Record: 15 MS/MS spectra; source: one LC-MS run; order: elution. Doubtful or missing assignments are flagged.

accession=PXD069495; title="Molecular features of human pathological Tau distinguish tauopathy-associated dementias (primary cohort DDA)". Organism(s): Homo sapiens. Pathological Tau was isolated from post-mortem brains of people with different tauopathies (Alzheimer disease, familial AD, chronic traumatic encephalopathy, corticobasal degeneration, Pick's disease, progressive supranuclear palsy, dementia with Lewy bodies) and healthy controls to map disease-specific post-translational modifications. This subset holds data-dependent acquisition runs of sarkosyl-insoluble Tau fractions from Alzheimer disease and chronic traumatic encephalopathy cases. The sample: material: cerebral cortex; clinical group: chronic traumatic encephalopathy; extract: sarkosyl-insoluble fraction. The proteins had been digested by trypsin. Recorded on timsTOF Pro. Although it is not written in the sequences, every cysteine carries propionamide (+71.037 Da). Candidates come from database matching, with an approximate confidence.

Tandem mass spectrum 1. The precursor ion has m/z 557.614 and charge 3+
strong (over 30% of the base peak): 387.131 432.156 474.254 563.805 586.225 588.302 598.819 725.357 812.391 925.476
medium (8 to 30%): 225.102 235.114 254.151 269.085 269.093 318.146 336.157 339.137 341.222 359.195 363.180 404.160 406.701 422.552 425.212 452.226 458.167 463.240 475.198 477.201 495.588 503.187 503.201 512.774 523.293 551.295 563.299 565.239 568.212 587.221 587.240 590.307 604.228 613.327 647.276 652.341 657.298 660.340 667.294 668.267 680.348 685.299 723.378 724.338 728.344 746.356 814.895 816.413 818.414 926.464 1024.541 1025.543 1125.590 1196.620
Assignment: AS(-h2o)GNYATVISHNPETK
Estimated confidence: highly likely
Lower-ranked matches: none found
Calculated mass: 1669.8060 Da
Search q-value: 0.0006
Neutral mass: 1669.820 Da
Fragment matches:
mz,ion
318.146,internal YAT-H2O
336.157,internal YAT
359.195,y3-H2O
363.180,y6²⁺
406.701,y7²⁺
452.226,internal ISHN
458.167,b5-NH3
463.240,y8²⁺
474.254,y4
475.198,b5
512.774,y9²⁺
563.299,y10²⁺
563.805,y10²⁺ 13C
588.302,y5
590.307,y11-NH3²⁺
598.819,y11²⁺
647.276,b7
680.348,y12²⁺
725.357,y6
728.344,b8-H2O
746.356,b8
812.391,y7
925.476,y8
1024.541,y9
1125.590,y10
1196.620,y11

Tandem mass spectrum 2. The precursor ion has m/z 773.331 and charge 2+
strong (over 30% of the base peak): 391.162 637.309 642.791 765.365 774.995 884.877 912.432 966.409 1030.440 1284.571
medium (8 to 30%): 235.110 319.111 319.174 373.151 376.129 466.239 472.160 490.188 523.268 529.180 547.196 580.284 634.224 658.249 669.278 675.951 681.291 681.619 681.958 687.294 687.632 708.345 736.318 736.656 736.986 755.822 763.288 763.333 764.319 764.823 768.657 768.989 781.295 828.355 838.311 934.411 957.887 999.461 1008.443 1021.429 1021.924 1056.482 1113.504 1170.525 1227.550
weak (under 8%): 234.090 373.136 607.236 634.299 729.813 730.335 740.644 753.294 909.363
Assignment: SCGGGGGSFGAGGGFGSR
Estimated confidence: almost certain
Lower-ranked matches: none found
Calculated mass: 1544.6426 Da
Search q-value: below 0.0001
Neutral mass: 1544.647 Da
Specificity: one end was not made by the enzyme
Fragment matches:
mz,ion
234.090,a2
319.111,b3
319.174,y3
376.129,b4
466.239,y4
472.160,b6-H2O
523.268,y5
529.180,b7-H2O
547.196,b7
580.284,y6
634.224,b8
637.309,y7
642.791,y16²⁺
708.345,y8
729.813,y17²⁺
753.294,a9
763.288,b9-H2O
764.319,prec-H2O²⁺
764.823,prec-NH3²⁺
765.365,y9
781.295,b9
838.311,b10
909.363,b11
912.432,y10
999.461,y11
1056.482,y12
1113.504,y13
1170.525,y14
1227.550,y15
1284.571,y16

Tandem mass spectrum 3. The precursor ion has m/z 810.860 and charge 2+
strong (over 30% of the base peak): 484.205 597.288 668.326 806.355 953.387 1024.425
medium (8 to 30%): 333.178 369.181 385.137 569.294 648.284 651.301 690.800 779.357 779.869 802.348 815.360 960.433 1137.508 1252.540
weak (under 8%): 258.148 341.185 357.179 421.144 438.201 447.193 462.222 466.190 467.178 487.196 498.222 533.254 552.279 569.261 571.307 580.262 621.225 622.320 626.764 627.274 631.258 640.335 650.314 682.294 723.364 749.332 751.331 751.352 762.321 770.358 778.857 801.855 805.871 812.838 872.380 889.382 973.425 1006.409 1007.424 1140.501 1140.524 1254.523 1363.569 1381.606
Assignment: unassigned
Neutral mass: 1619.705 Da

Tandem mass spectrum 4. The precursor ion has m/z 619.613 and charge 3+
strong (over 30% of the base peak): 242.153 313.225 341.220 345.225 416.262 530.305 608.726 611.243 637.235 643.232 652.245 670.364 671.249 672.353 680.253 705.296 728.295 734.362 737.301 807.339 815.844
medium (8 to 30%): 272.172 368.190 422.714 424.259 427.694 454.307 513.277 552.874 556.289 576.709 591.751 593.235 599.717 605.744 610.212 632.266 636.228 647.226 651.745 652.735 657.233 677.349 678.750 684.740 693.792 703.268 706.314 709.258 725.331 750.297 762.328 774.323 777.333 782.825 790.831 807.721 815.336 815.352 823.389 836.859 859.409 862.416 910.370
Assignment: AIGVLTSGGDAQGM(ox)NAAVR and an iron(III) ion in place of three protons (+52.911 Da), position not fixed by the fragments
Estimated confidence: highly likely
Lower-ranked matches: none found
Neutral mass: 1855.817 Da
Fragment matches:
mz,ion
242.153,b3
313.225,a4
341.220,b4
345.225,y3
416.262,y4
454.307,b5
513.277,y5-NH3
530.305,y5
599.717,y12-NH3²⁺
643.232,y13-NH3²⁺
651.745,y13²⁺
652.245,y13²⁺ 13C
670.364,y7-CH4SO
677.349,y6
734.362,y7
750.297,y15-NH3²⁺
836.859,y17²⁺
862.416,y8

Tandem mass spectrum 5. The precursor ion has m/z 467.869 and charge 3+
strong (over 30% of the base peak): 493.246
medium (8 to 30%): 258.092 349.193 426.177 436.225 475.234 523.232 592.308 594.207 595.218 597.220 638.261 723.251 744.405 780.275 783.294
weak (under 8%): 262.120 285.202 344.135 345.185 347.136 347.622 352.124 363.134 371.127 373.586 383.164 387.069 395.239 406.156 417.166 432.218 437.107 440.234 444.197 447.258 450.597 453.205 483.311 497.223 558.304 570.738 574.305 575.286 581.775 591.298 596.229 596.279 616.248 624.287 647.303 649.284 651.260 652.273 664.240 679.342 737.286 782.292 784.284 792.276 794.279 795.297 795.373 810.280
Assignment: GILAADESVGSMAK + an iron(III) ion in place of three protons (+52.911 Da) (site open)
Estimated confidence: highly likely
Lower-ranked matches: none found
Neutral mass: 1400.585 Da
Fragment matches:
mz,ion
347.136,internal GSMA
349.193,y3
436.225,y4
475.234,y5-H2O
493.246,y5
574.305,y6-H2O
575.286,y6-NH3
592.308,y6
594.207,b6
616.248,y12²⁺
679.342,y7
723.251,b7
782.292,a8
792.276,b8-H2O
810.280,b8

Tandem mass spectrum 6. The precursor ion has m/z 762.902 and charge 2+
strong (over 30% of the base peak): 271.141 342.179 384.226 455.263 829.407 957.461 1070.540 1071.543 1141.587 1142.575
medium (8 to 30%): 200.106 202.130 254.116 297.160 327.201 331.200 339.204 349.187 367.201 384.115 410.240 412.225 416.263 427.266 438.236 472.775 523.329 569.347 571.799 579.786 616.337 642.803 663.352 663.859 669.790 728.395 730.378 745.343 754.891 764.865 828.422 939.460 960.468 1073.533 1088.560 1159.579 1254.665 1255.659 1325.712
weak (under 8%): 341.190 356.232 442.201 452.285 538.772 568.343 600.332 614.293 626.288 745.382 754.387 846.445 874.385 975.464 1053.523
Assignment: AQALAIET(-h2o)EAELQR
Estimated confidence: about even
Lower-ranked matches: AQALAIE(-h2o)TEAELQR (less likely)
Neutral mass: 1523.789 Da
Fragment matches (first sequence):
mz,ion
200.106,b2
254.116,b3-NH3
271.141,b3
356.232,a4
367.201,b4-NH3
384.226,b4
416.263,y3
427.266,a5
438.236,b5-NH3
455.263,b5
568.343,b6
616.337,y5
663.352,y12²⁺
663.859,y12²⁺ 13C
745.382,y6
754.387,prec-NH3²⁺
754.891,prec-NH3²⁺ 13C
828.422,y7
939.460,y8-H2O
957.461,y8
1053.523,y9-NH3
1070.540,y9
1071.543,y9 13C
1141.587,y10
1254.665,y11
1255.659,y11 13C
1325.712,y12

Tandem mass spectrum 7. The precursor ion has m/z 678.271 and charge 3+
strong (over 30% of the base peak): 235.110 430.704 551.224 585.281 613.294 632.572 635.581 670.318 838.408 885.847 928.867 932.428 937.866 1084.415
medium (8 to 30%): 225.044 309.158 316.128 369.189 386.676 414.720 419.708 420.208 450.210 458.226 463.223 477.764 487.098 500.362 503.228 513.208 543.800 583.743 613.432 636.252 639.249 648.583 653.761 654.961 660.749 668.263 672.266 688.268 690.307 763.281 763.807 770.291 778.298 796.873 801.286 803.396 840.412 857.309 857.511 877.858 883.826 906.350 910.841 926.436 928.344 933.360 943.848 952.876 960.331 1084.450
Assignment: FSGWYDADLSPAGHEEAK with an iron(III) ion in place of three protons (+52.911 Da) (unlocalised)
Estimated confidence: about even
Lower-ranked matches: none found
Neutral mass: 2031.791 Da
Fragment matches:
mz,ion
235.110,b2
419.708,y8²⁺
458.226,y4-H2O
463.223,y9²⁺
613.294,y5
639.249,y12²⁺
670.318,y6
672.266,prec-H2O³⁺
778.298,y14²⁺
838.408,y8
943.848,b17²⁺

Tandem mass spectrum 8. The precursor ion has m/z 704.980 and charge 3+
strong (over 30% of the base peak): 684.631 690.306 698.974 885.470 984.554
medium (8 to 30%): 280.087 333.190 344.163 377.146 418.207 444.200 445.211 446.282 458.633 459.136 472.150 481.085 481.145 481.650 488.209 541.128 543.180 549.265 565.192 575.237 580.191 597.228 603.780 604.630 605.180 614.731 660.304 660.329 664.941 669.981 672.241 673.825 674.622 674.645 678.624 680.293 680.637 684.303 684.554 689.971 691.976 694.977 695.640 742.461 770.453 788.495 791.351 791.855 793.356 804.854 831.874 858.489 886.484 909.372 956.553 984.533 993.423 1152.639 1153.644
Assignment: KGFIGPGIDVPAPDM(ox)STGER, carrying an iron(III) ion in place of three protons (+52.911 Da) at an undetermined site
Estimated confidence: less likely
Lower-ranked matches: KGFIGPGIDVPAP(ox)DMSTGER with an iron(III) ion in place of three protons (+52.911 Da) (unlocalised) (less likely)
Neutral mass: 2111.918 Da
Fragment matches (first sequence):
mz,ion
333.190,b3
344.163,y3-NH3
445.211,y4-NH3
446.282,b4
472.150,y8-H2O²⁺
481.145,y8²⁺
481.650,y8²⁺ 13C
549.265,y5
565.192,y10²⁺
614.731,y11²⁺
672.241,y12²⁺
698.974,prec-H2O³⁺
742.461,a8
770.453,b8
885.470,b9
956.553,a10
984.554,b10
1152.639,b12

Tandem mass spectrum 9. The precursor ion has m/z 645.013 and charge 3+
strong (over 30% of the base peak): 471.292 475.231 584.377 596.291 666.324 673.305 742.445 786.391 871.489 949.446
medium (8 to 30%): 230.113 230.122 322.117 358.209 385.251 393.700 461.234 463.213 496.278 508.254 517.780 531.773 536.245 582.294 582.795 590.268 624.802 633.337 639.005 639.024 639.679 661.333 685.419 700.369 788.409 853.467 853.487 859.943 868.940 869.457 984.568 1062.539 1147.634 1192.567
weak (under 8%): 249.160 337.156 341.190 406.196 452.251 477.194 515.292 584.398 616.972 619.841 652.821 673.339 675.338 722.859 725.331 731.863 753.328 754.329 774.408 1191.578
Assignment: unknown
Neutral mass: 1932.017 Da

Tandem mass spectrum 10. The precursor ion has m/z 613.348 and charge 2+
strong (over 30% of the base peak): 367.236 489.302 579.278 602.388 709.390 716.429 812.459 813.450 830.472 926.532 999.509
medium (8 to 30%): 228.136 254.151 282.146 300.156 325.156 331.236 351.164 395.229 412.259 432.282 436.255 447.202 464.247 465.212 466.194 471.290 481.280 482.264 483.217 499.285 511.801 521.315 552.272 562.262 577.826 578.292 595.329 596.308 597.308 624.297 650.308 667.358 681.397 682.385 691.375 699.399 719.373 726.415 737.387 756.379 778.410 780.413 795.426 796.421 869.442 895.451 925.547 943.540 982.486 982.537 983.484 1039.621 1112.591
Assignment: ADLIN(-nh3)NLGTIAK
Estimated confidence: about even
Lower-ranked matches: ADLINN(-nh3)LGTIAK (less likely)
Neutral mass: 1224.681 Da
Fragment matches (first sequence):
mz,ion
228.136,internal NL
282.146,b3-H2O
300.156,b3
331.236,y3
395.229,b4-H2O
432.282,y4
471.290,y5-H2O
489.302,y5
511.801,y10-NH3²⁺
577.826,y11²⁺
596.308,a6
602.388,y6
624.297,b6
699.399,y7-NH3
709.390,a7
716.429,y7
719.373,b7-H2O
737.387,b7
795.426,y8-H2O
796.421,y8-NH3
813.450,y8
895.451,b9
926.532,y9
1039.621,y10

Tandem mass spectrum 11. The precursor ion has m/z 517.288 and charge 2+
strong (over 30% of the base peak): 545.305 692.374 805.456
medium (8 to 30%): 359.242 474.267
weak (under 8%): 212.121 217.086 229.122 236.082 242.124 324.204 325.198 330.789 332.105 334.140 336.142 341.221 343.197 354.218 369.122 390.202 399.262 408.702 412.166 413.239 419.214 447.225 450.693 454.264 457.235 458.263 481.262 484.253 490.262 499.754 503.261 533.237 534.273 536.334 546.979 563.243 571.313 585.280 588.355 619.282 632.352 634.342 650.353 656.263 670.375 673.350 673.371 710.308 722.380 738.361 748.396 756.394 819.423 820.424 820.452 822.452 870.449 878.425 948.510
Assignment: EVIFADLAR
Estimated confidence: almost certain
Lower-ranked matches: none found
Calculated mass: 1032.5604 Da
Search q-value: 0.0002
Neutral mass: 1032.561 Da
Specificity: one end was not made by the enzyme
Fragment matches:
mz,ion
229.122,b2
334.140,internal FAD
359.242,y3
447.225,internal IFAD
457.235,y4-NH3
474.267,y4
545.305,y5
692.374,y6
805.456,y7

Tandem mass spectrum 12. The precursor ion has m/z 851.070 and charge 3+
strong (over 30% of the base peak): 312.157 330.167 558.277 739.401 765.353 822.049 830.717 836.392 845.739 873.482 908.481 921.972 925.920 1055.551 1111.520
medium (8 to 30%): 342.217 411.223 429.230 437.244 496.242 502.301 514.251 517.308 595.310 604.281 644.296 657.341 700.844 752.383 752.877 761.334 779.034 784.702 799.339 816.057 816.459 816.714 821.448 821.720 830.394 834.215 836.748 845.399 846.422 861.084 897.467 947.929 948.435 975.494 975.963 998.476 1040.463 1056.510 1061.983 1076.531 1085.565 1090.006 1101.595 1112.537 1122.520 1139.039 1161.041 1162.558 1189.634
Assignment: ETVVEVPQVTWEDIGGLEDVKR, carrying an iron(III) ion in place of three protons (+52.911 Da) at an undetermined site
Estimated confidence: about even
Lower-ranked matches: none found
Neutral mass: 2550.188 Da
Fragment matches:
mz,ion
312.157,b3-H2O
330.167,b3
411.223,b4-H2O
429.230,b4
437.244,y8²⁺
517.308,y4
558.277,b5
657.341,b6
816.459,y7
845.399,prec-NH3³⁺
845.739,prec-NH3³⁺ 13C
873.482,y8
947.929,y16²⁺
948.435,y16²⁺ 13C
1061.983,y18²⁺
1101.595,y10
1111.520,y19²⁺
1161.041,y20²⁺

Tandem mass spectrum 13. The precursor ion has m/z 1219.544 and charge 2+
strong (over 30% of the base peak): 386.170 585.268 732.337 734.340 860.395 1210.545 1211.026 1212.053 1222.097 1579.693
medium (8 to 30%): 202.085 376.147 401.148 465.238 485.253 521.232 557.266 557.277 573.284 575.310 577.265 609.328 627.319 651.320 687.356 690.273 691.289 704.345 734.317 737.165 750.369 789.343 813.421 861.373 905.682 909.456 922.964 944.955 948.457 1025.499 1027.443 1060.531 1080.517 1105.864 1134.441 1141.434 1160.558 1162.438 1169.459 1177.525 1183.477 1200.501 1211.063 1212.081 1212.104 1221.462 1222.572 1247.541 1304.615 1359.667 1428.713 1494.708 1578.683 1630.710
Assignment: CPEALFQPSFLGMESCGIHET
Estimated confidence: more likely than not
Lower-ranked matches: none found
Neutral mass: 2437.073 Da
Fragment matches:
mz,ion
386.170,y3
401.148,b3
557.277,a5
585.268,b5
704.345,a6
732.337,b6
860.395,b7
1027.443,b9-NH3
1134.441,y10
1210.545,prec-H2O²⁺
1211.026,prec-NH3²⁺
1247.541,y11
1304.615,b11
1578.683,y14
1579.693,y14 13C

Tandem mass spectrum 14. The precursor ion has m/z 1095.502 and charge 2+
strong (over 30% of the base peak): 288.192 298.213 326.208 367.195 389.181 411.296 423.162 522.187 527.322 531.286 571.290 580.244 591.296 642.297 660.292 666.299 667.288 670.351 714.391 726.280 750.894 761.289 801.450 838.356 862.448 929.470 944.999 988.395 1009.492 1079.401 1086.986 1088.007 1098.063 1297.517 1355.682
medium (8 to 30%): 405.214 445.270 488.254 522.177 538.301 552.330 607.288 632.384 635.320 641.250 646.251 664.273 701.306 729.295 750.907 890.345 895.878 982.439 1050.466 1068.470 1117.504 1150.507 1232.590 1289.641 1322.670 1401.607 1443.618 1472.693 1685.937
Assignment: unknown
Neutral mass: 2188.989 Da

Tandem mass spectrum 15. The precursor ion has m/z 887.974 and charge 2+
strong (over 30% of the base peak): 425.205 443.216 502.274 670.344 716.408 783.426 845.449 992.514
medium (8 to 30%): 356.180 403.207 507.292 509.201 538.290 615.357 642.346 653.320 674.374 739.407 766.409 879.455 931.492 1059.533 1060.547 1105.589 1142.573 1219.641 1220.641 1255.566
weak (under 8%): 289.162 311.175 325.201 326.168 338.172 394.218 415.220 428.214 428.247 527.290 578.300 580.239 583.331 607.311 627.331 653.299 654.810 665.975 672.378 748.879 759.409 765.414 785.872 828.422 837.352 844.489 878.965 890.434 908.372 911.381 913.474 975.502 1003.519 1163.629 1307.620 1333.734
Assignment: VAAIGDQKFEVITNNR
Estimated confidence: about even
Lower-ranked matches: none found
Neutral mass: 1773.933 Da
Fragment matches:
mz,ion
289.162,y2
403.207,y3
527.290,b6
716.408,y6
765.414,b8-H2O
766.409,b8-NH3
783.426,b8
828.422,y7-NH3
845.449,y7
878.965,prec-H2O²⁺
879.455,prec-NH3²⁺
913.474,b9-NH3
975.502,y8-NH3
992.514,y8
1059.533,b10